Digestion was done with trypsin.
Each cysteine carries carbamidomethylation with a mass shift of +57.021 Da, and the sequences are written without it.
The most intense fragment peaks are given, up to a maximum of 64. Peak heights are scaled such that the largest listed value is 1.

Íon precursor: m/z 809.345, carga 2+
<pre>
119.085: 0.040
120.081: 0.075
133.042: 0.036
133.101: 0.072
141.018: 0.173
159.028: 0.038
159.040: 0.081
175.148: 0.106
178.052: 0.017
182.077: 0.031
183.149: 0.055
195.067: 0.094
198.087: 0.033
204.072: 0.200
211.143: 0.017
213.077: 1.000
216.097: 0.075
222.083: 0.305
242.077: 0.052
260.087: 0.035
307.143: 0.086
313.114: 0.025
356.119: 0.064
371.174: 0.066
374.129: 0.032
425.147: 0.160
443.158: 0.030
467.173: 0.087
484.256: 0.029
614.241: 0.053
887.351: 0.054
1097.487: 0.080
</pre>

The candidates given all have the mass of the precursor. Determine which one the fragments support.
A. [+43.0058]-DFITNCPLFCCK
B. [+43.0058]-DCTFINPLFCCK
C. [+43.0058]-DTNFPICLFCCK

Select C ([+43.0058]-DTNFPICLFCCK).

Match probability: 90%
Annotated peaks: 467.173 -> y3+; 307.143 -> y2+; 159.040 -> b1+; 1097.487 -> y8+; 120.081 -> F immonium; 371.174 -> int(PIC); 356.119 -> b3-H2O+; 887.351 -> y6+; 614.241 -> y4+; 242.077 -> b2-H2O+; 133.042 -> C(cam) immonium; 260.087 -> b2+; 374.129 -> b3+; 484.256 -> int(PICL)